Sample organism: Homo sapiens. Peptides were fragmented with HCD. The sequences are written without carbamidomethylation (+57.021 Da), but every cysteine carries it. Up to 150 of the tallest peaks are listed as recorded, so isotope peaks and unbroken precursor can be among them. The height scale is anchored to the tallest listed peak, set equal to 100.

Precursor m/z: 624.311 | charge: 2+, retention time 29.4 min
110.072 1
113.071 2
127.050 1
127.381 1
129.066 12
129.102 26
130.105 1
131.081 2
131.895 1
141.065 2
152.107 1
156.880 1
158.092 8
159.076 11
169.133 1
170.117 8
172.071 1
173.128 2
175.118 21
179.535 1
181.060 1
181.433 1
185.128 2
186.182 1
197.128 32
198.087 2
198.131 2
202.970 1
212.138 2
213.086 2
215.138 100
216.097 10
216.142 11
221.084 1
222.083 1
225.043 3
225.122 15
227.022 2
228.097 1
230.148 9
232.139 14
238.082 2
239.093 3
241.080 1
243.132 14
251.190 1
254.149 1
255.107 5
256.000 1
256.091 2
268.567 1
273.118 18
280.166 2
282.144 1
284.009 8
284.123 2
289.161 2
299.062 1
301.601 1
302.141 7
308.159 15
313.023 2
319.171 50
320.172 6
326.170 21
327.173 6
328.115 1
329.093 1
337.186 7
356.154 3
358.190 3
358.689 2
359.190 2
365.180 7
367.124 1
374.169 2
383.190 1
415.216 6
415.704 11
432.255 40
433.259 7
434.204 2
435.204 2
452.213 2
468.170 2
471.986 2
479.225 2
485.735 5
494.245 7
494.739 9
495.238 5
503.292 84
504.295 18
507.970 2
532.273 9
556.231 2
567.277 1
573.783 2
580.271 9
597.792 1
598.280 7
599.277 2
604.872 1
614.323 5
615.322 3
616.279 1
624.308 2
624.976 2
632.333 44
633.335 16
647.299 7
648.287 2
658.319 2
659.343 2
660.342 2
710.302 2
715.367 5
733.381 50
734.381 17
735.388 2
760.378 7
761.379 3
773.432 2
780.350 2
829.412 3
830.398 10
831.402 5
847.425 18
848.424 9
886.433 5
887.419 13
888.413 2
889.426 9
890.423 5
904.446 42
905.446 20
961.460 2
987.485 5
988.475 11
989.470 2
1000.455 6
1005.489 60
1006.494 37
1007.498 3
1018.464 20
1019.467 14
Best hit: EITGNTEALSGR
ID confidence: 99%
Could also be: none found
Modified residues: none | Molecular formula: C50H86N16O21 | Monoisotopic mass: 1246.6153 Da | Matched intensity: 75% | Backbone bonds with an ion: 10 of 11 | Stretches of unproven order: E1-I2
Fragment ions: 131.081 is int(TG-CO), 141.065 is int(TG-H2O), 158.092 is y1-NH3, 159.076 is int(TG), 172.071 is int(GN), 175.118 is y1, 185.128 is int(AL), 198.087 is int(NT-H2O), 215.138 is a2, 216.097 is int(NT), 216.142 is a2 M+1, 225.122 is b2-H2O, 232.139 is y2, 243.132 is b2, 255.107 is int(TGN-H2O), 273.118 is int(TGN), 302.141 is y3-NH3, 308.159 is y6-NH3(2+), 319.171 is y3, 320.172 is y3 M+1, 326.170 is b3-H2O, 327.173 is b3-H2O M+1, 358.190 is y7-H2O(2+), 358.689 is y7-H2O(2+) M+1, 359.190 is y7-H2O(2+) M+2, 383.190 is b4-H2O, 415.216 is y8-H2O(2+), 415.704 is y8-NH3(2+), 432.255 is y4, 433.259 is y4 M+1, 494.245 is y10-H2O(2+), 494.739 is y10-NH3(2+), 495.238 is y10-NH3(2+) M+1, 503.292 is y5, 504.295 is y5 M+1, 598.280 is b6-H2O, 614.323 is y6-H2O, 615.322 is y6-H2O M+1, 624.308 is precursor(2+), 632.333 is y6, 633.335 is y6 M+1, 715.367 is y7-H2O, 733.381 is y7, 734.381 is y7 M+1, 735.388 is y7 M+2, 829.412 is y8-H2O, 830.398 is y8-NH3, 831.402 is y8-NH3 M+1, 847.425 is y8, 848.424 is y8 M+1, 886.433 is y9-H2O, 887.419 is y9-NH3, 904.446 is y9, 905.446 is y9 M+1, 987.485 is y10-H2O, 988.475 is y10-NH3, 989.470 is y10-NH3 M+1, 1005.489 is y10, 1006.494 is y10 M+1, 1007.498 is y10 M+2